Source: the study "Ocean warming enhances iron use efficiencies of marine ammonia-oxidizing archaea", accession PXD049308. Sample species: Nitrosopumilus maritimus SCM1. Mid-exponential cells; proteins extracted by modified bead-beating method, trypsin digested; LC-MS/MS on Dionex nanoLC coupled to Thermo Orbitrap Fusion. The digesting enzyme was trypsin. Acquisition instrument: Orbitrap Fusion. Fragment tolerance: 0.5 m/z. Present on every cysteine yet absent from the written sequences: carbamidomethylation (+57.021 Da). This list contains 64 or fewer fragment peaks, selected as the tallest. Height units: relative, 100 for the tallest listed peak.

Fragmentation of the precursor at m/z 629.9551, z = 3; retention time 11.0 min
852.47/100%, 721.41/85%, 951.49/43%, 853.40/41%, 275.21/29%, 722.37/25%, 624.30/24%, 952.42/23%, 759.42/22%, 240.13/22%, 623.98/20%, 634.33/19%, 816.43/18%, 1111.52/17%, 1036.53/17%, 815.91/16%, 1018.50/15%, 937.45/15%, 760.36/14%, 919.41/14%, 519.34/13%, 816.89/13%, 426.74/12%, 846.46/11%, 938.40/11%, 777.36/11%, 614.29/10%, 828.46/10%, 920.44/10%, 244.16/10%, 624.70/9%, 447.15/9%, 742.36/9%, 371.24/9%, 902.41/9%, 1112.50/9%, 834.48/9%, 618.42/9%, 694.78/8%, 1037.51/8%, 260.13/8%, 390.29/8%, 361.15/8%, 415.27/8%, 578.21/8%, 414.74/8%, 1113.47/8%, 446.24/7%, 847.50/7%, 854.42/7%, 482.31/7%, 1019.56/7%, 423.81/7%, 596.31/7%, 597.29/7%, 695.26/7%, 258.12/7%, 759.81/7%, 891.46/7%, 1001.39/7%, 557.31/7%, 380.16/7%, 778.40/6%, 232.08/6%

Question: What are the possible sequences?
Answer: EKLENYCVMSDEDKK (confidence 0.99)

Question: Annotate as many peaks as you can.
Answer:
mz,ion
240.13,b2-H2O
258.12,b2
275.21,y2
371.24,b3
390.29,y3
426.74,y7++
482.31,b4-H2O
519.34,y4
596.31,b5-H2O
597.29,b5-NH3
614.29,b5
624.30,precursor-H2O+++
634.33,y5
694.78,y11++
721.41,y6
722.37,y6 M+1
759.81,y12++
777.36,b6
778.40,b6 M+1
815.91,y13++
852.47,y7
853.40,y7 M+1
919.41,b7-H2O
920.44,b7-H2O M+1
937.45,b7
951.49,y8
952.42,y8 M+1
1018.50,b8-H2O
1019.56,b8-H2O M+1
1036.53,b8
1037.51,b8 M+1
1111.52,y9
1112.50,y9 M+1

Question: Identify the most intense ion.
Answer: That peak, m/z 852.47, is y7: the last 7 residues (MSDEDKK), charge 1+.

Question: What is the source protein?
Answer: Periplasmic ligand-binding sensor protein (Nmar_0363, A9A475), residues 236 to 250.

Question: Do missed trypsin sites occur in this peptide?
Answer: 2 in total, after K2 and K14.